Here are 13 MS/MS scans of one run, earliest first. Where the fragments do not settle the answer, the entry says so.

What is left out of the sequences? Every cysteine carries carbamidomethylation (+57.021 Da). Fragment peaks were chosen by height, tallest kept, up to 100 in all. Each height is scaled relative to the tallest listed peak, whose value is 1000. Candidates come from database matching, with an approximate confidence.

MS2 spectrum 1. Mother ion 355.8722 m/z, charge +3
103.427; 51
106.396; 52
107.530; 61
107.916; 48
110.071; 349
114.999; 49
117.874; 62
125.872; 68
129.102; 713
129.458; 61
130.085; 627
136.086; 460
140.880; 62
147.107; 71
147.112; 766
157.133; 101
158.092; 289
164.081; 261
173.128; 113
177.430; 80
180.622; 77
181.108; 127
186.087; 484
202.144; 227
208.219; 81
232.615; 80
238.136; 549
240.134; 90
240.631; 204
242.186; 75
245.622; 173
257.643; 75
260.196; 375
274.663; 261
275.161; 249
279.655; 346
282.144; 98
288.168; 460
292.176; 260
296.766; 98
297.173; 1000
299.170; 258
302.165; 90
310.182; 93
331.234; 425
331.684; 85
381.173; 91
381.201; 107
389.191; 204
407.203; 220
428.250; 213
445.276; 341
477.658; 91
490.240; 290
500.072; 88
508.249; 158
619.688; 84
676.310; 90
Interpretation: [Delta:H(2)C(2)]-HKDTLNALK [85%]
Precursor mass error: -2.9 ppm | Matched intensity: 56%
Peaks accounted for:
| m/z | ion |
|---|---|
| 110.071 | Imm-H |
| 129.102 | y1-H2O |
| 130.085 | y1-NH3 |
| 136.086 | a1 |
| 147.112 | y1 |
| 158.092 | int(NA-CO) |
| 164.081 | b1 |
| 186.087 | int(NA) |
| 242.186 | y2-H2O |
| 245.622 | b4-H2O^2 |
| 260.196 | y2 |
| 292.176 | b2 |
| 299.170 | int(LNA) |
| 302.165 | b5-H2O^2 |
| 331.234 | y3 |
| 389.191 | b3-H2O |
| 407.203 | b3 |
| 428.250 | y4-NH3 |
| 445.276 | y4 |
| 490.240 | b4-H2O |
| 508.249 | b4 |

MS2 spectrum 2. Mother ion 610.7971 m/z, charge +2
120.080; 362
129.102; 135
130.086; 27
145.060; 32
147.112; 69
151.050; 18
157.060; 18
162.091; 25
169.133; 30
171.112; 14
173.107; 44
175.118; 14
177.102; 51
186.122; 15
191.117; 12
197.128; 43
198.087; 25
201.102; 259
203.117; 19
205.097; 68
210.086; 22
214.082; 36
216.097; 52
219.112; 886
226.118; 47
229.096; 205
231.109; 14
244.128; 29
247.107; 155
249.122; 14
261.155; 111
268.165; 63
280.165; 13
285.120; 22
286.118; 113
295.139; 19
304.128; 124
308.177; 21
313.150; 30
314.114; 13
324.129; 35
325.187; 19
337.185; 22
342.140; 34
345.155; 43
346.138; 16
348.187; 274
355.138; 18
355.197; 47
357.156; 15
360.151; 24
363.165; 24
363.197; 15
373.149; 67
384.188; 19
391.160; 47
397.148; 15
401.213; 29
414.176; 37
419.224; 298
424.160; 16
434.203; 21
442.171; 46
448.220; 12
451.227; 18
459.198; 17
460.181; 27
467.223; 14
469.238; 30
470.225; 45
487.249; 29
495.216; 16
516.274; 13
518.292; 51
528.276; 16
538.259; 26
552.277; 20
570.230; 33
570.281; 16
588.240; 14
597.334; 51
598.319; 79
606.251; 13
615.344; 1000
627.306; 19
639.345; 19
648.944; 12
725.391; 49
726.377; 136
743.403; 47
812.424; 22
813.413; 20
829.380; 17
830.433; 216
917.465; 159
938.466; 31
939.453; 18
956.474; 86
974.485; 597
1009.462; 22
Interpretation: [Acetyl]-GFGSSQPVASNK [80%]
Peaks accounted for:
| m/z | ion |
|---|---|
| 120.080 | Imm-F |
| 129.102 | y1-H2O |
| 130.086 | y1-NH3 |
| 145.060 | int(GS) |
| 147.112 | y1 |
| 169.133 | int(PV-CO) |
| 171.112 | int(VA) |
| 177.102 | int(FG-CO) |
| 197.128 | int(PV) |
| 198.087 | int(SQ-H2O) |
| 205.097 | int(FG) |
| 216.097 | int(SQ) |
| 219.112 | a2 |
| 226.118 | int(QP) |
| 229.096 | b2-H2O |
| 244.128 | y2-NH3 |
| 247.107 | b2 |
| 261.155 | y2 |
| 268.165 | int(PVA) |
| 286.118 | b3-H2O |
| 295.139 | int(SQP-H2O) |
| 304.128 | b3 |
| 308.177 | y6^2 |
| 313.150 | int(SQP) |
| 325.187 | int(QPV) |
| 348.187 | y3 |
| 355.197 | int(PVAS) |
| 360.151 | int(GSSQ) |
| 363.165 | a4 |
| 363.197 | y7-H2O^2 |
| 373.149 | b4-H2O |
| 391.160 | b4 |
| 401.213 | y4-H2O |
| 419.224 | y4 |
| 460.181 | b5-H2O |
| 469.238 | int(PVASN) |
| 518.292 | y5 |
| 552.277 | y11-H2O^2 |
| 588.240 | b6-H2O |
| 597.334 | y6-H2O |
| 598.319 | y6-NH3 |
| 606.251 | b6 |
| 615.344 | y6 |
| 725.391 | y7-H2O |
| 726.377 | y7-NH3 |
| 743.403 | y7 |
| 812.424 | y8-H2O |
| 813.413 | y8-NH3 |
| 830.433 | y8 |
| 917.465 | y9 |
| 956.474 | y10-H2O |
| 974.485 | y10 |

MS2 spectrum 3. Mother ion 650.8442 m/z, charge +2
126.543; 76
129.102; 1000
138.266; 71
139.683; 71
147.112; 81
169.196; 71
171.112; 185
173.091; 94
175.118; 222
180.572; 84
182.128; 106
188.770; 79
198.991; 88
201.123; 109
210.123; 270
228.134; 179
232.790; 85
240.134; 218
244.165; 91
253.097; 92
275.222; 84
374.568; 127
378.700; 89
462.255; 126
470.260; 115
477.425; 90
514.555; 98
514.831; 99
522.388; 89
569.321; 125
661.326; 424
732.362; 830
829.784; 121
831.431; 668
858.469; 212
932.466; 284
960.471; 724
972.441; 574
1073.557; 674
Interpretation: [Acetyl]-GKLEVASGNIDR [85%]
Precursor mass error: -3.4 ppm | Matched intensity: 49%
Peaks accounted for:
| m/z | ion |
|---|---|
| 171.112 | int(VA) |
| 175.118 | y1 |
| 210.123 | b2-H2O |
| 228.134 | b2 |
| 470.260 | b4 |
| 661.326 | y6 |
| 732.362 | y7 |
| 831.431 | y8 |
| 960.471 | y9 |
| 1073.557 | y10 |

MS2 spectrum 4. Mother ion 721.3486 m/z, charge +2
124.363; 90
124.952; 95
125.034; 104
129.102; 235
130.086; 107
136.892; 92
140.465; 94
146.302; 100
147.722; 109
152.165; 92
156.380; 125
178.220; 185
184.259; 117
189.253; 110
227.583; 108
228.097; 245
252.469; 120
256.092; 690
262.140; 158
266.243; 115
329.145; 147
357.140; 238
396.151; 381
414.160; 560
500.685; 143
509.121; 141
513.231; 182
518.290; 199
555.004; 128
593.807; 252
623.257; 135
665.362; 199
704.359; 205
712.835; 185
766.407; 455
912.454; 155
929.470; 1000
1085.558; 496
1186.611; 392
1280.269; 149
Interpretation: [Delta:H(2)C(2)]-NDTGVYTFKQDK [90%]
Precursor mass error: -4.1 ppm | Matched intensity: 71%
Peaks accounted for:
| m/z | ion |
|---|---|
| 129.102 | y1-H2O |
| 130.086 | y1-NH3 |
| 228.097 | a2 |
| 256.092 | b2 |
| 262.140 | y2 |
| 329.145 | a3 |
| 357.140 | b3 |
| 396.151 | b4-H2O |
| 414.160 | b4 |
| 513.231 | b5 |
| 518.290 | y4 |
| 593.807 | y10^2 |
| 665.362 | y5 |
| 712.835 | precursor-NH3^2 |
| 766.407 | y6 |
| 912.454 | y7-NH3 |
| 929.470 | y7 |
| 1085.558 | y9 |
| 1186.611 | y10 |

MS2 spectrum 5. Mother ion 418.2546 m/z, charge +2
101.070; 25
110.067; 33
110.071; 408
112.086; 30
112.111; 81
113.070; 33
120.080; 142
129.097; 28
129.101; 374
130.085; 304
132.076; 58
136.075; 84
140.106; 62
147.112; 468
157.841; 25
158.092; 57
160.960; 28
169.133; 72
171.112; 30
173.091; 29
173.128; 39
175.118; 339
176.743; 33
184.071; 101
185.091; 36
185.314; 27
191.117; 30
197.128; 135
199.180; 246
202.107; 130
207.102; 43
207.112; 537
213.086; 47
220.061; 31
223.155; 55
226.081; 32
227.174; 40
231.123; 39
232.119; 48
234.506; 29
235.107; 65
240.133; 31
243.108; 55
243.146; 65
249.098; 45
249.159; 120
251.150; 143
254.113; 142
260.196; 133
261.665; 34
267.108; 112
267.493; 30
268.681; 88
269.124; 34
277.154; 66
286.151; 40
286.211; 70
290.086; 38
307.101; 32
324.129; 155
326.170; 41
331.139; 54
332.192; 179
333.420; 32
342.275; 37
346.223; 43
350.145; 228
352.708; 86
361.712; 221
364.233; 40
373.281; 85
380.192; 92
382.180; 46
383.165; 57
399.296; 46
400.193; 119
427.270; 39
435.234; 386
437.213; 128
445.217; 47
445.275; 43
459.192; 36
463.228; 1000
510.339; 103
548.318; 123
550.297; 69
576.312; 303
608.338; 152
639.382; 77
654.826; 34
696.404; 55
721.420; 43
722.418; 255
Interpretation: [Delta:H(2)C(2)]-LGEHLLK [65%]
Peaks accounted for:
| m/z | ion |
|---|---|
| 110.071 | Imm-H |
| 112.111 | a1 |
| 129.101 | y1-H2O |
| 130.085 | y1-NH3 |
| 140.106 | b1 |
| 147.112 | y1 |
| 169.133 | a2 |
| 197.128 | b2 |
| 232.119 | b4^2 |
| 260.196 | y2 |
| 324.129 | int(GEH) |
| 326.170 | b3 |
| 364.233 | int(HLL) |
| 373.281 | y3 |
| 380.192 | int(EHL) |
| 435.234 | a4 |
| 437.213 | int(GEHL) |
| 445.217 | b4-H2O |
| 463.228 | b4 |
| 510.339 | y4 |
| 548.318 | a5 |
| 576.312 | b5 |
| 639.382 | y5 |
| 696.404 | y6 |

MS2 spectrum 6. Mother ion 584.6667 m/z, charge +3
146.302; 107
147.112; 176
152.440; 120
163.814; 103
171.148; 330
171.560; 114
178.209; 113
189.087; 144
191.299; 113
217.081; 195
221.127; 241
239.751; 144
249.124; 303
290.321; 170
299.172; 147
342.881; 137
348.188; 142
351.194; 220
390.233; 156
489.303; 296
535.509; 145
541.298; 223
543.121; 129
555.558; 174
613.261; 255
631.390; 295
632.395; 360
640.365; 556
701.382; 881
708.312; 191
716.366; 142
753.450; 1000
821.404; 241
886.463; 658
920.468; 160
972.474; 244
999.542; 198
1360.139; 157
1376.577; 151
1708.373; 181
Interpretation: [Delta:H(2)C(2)]-KGSEIVLIGQPDVKDK [85%]
Precursor mass error: -2.6 ppm | Matched intensity: 49%
Peaks accounted for:
| m/z | ion |
|---|---|
| 147.112 | y1 |
| 189.087 | int(SE-CO) |
| 217.081 | int(SE) |
| 299.172 | b3 |
| 351.194 | y6^2 |
| 390.233 | y3 |
| 489.303 | y4 |
| 541.298 | b5 |
| 640.365 | b6 |
| 701.382 | y6 |
| 753.450 | b7 |
| 886.463 | y8 |
| 999.542 | y9 |

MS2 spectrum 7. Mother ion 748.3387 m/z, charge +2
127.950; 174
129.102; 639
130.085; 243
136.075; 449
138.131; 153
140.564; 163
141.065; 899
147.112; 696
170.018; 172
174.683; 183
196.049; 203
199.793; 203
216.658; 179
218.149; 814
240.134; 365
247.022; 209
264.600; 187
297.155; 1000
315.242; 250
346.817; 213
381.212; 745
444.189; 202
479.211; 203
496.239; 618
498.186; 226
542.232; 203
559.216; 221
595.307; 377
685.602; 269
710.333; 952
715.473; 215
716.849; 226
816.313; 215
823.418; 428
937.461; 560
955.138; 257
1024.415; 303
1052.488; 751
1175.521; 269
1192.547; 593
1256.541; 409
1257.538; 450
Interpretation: [Delta:H(2)C(2)]-GGVGM[Oxidation]DNIDVDYAK [90%]
Precursor mass error: -2.1 ppm | Matched intensity: 72%
Peaks accounted for:
| m/z | ion |
|---|---|
| 129.102 | y1-H2O |
| 130.085 | y1-NH3 |
| 136.075 | Imm-Y |
| 141.065 | b2 |
| 147.112 | y1 |
| 218.149 | y2 |
| 240.134 | b3 |
| 297.155 | b4 |
| 381.212 | y3 |
| 444.189 | b5 |
| 479.211 | y4-NH3 |
| 496.239 | y4 |
| 559.216 | b6 |
| 595.307 | y5 |
| 710.333 | y6 |
| 823.418 | y7 |
| 937.461 | y8 |
| 1052.488 | y9 |
| 1192.547 | y11-CH4SO |
| 1256.541 | y11 |
| 1257.538 | y11 iso1 |

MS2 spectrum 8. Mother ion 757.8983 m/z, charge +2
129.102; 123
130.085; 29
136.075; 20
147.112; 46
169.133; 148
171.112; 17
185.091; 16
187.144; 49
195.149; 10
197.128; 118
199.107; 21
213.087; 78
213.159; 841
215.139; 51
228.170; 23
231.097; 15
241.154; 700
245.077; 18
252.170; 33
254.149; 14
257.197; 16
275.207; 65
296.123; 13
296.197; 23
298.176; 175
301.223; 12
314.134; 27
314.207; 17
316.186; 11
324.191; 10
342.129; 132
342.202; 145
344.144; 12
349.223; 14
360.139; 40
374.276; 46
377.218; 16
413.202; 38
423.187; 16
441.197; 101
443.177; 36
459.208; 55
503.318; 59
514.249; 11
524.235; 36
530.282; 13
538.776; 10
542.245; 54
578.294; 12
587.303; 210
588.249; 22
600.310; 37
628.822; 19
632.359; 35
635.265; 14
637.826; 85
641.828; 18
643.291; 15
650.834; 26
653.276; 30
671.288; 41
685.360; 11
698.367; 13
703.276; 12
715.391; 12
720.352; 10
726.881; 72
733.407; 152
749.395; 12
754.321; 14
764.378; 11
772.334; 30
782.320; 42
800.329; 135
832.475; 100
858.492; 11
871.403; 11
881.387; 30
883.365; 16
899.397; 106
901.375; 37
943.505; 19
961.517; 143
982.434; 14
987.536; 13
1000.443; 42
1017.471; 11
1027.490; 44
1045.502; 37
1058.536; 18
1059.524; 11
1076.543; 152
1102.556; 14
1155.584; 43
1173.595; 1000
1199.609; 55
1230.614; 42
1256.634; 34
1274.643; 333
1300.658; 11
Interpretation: [Delta:H(2)C(2)]-TLTPDEVTEEVKK [45%]
Peaks accounted for:
| m/z | ion |
|---|---|
| 129.102 | y1-H2O |
| 130.085 | y1-NH3 |
| 147.112 | y1 |
| 171.112 | int(TP-CO) |
| 185.091 | int(PD-CO) |
| 187.144 | int(LT-CO) |
| 197.128 | int(LT-H2O) |
| 199.107 | int(TP) |
| 213.087 | int(PD) |
| 213.159 | a2 |
| 215.139 | int(LT) |
| 228.170 | int(VK) |
| 231.097 | int(TE) |
| 241.154 | b2 |
| 245.077 | int(DE) |
| 257.197 | y2-H2O |
| 275.207 | y2 |
| 296.123 | int(TPD-H2O) |
| 314.134 | int(TPD) |
| 314.207 | a3 |
| 324.191 | b3-H2O |
| 342.129 | int(PDE) |
| 342.202 | b3 |
| 344.144 | int(DEV) |
| 360.139 | int(TEE) |
| 374.276 | y3 |
| 441.197 | int(PDEV) |
| 443.177 | int(TPDE) |
| 459.208 | int(EVTE) |
| 503.318 | y4 |
| 538.776 | y9^2 |
| 542.245 | int(PDEVT) |
| 578.294 | y10-H2O^2 |
| 587.303 | y10^2 |
| 628.822 | y11-H2O^2 |
| 632.359 | y5 |
| 637.826 | y11^2 |
| 671.288 | int(PDEVTE) |
| 685.360 | y12-H2O^2 |
| 715.391 | y6-H2O |
| 733.407 | y6 |
| 764.378 | b7-H2O |
| 832.475 | y7 |
| 943.505 | y8-H2O |
| 961.517 | y8 |
| 1058.536 | y9-H2O |
| 1059.524 | y9-NH3 |
| 1076.543 | y9 |
| 1155.584 | y10-H2O |
| 1173.595 | y10 |
| 1256.634 | y11-H2O |
| 1274.643 | y11 |

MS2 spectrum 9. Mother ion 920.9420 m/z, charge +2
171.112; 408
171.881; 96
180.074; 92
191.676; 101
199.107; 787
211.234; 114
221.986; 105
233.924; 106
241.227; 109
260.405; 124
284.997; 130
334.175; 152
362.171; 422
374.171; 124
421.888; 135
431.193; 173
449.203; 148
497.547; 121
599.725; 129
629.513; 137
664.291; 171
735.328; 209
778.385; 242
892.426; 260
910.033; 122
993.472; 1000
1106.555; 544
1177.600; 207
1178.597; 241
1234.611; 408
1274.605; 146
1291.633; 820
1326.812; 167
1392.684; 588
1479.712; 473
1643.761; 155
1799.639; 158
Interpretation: [Delta:H(2)C(2)]-TAYSTGGAITNAYTNGPR [85%]
Precursor mass error: -3.1 ppm | Matched intensity: 77%
Peaks accounted for:
| m/z | ion |
|---|---|
| 171.112 | a2 |
| 199.107 | b2 |
| 334.175 | a3 |
| 362.171 | b3 |
| 431.193 | b4-H2O |
| 449.203 | b4 |
| 664.291 | b7 |
| 735.328 | b8 |
| 778.385 | y7 |
| 892.426 | y8 |
| 993.472 | y9 |
| 1106.555 | y10 |
| 1177.600 | y11 |
| 1178.597 | y11 iso1 |
| 1234.611 | y12 |
| 1274.605 | y13-NH3 |
| 1291.633 | y13 |
| 1392.684 | y14 |
| 1479.712 | y15 |

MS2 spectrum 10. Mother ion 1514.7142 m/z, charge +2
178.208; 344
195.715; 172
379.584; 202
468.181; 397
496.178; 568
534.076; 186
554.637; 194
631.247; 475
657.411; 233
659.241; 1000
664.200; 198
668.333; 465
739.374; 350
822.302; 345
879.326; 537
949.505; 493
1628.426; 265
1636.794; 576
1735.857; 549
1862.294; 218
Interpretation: DAN[Deamidated]GHYYGISTIVTQENTNPLAYTQTR [85%]
Precursor mass error: -2.4 ppm | Matched intensity: 74%
Peaks accounted for:
| m/z | ion |
|---|---|
| 468.181 | a5 |
| 496.178 | b5 |
| 631.247 | a6 |
| 659.241 | b6 |
| 668.333 | y5 |
| 739.374 | y6 |
| 822.302 | b7 |
| 879.326 | b8 |
| 949.505 | y8 |
| 1636.794 | y14 |
| 1735.857 | y15 |

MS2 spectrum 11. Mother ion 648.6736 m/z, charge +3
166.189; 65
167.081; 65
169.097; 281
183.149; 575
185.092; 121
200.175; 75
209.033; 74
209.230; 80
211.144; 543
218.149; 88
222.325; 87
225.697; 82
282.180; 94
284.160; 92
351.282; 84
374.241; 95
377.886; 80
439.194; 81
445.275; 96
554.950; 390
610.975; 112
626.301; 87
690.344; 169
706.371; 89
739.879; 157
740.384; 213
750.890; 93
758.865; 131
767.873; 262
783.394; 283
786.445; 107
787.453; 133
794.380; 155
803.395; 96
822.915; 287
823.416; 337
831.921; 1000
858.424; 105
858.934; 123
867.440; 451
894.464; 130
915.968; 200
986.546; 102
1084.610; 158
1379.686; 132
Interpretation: LPAPSVAGIEDANIIAGVAK, carrying a calcium ion in place of two protons (+37.947 Da) at an undetermined site [40%]
Peaks accounted for:
| m/z | ion |
|---|---|
| 167.081 | int(PS-H2O) |
| 169.097 | int(PA) |
| 183.149 | a2 |
| 185.092 | int(PS) |
| 211.144 | b2 |
| 218.149 | y2 |
| 282.180 | b3 |
| 284.160 | int(PSV) |
| 374.241 | y4 |
| 445.275 | y5 |
| 554.950 | y17^3 |
| 690.344 | y14^2 |
| 739.879 | y15^2 |
| 740.384 | y15^2 iso1 |
| 783.394 | y16^2 |
| 822.915 | y17-H2O^2 |
| 823.416 | y17-H2O^2 iso1 |
| 831.921 | y17^2 |
| 858.934 | y18-NH3^2 |
| 867.440 | y18^2 |
| 915.968 | y19^2 |
| 1379.686 | y14 |

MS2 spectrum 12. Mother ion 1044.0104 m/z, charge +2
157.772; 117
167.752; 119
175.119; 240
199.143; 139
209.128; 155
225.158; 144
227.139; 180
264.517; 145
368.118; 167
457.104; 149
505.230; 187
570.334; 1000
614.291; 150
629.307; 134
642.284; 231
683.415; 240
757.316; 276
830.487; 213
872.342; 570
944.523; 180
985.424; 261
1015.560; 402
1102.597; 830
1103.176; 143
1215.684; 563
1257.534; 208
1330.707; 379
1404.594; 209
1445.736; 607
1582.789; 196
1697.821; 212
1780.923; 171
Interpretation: [Delta:H(2)C(2)]-ISYDHDDLSANFLPANLR [90%]
Precursor mass error: -2.7 ppm | Matched intensity: 87%
Peaks accounted for:
| m/z | ion |
|---|---|
| 175.119 | y1 |
| 199.143 | a2 |
| 209.128 | b2-H2O |
| 227.139 | b2 |
| 368.118 | int(DHD) |
| 505.230 | b4 |
| 570.334 | y5 |
| 614.291 | a5 |
| 642.284 | b5 |
| 683.415 | y6 |
| 757.316 | b6 |
| 830.487 | y7 |
| 872.342 | b7 |
| 944.523 | y8 |
| 985.424 | b8 |
| 1015.560 | y9 |
| 1102.597 | y10 |
| 1215.684 | y11 |
| 1257.534 | b11 |
| 1330.707 | y12 |
| 1404.594 | b12 |
| 1445.736 | y13 |
| 1582.789 | y14 |
| 1697.821 | y15 |

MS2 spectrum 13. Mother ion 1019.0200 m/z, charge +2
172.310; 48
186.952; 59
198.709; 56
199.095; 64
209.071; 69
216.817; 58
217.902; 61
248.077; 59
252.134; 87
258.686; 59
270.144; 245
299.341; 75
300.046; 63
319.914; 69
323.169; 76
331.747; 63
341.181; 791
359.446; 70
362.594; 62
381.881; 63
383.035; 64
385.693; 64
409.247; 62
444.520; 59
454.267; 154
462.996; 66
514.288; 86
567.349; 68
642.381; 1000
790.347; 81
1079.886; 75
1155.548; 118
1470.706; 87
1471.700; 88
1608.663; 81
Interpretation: [Acetyl]-INAILSDLPDDADPPSLTK [40%]
Peaks accounted for:
| m/z | ion |
|---|---|
| 252.134 | b2-H2O |
| 270.144 | b2 |
| 323.169 | b3-H2O |
| 341.181 | b3 |
| 454.267 | b4 |
| 567.349 | b5 |
| 642.381 | y6 |
| 1155.548 | y11 |
| 1470.706 | y14 |
| 1471.700 | y14 iso1 |

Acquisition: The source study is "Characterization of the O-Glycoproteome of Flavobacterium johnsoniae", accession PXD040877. The material is from Flavobacterium johnsoniae UW101. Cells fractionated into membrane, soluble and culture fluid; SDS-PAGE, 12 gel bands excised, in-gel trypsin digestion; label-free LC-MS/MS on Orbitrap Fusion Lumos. Sample conditions: strain: UW101; extract: SDS-PAGE gel bands, trypsin digest. Peptides were produced with trypsin as the protease. Instrument for these spectra: Orbitrap Fusion Lumos.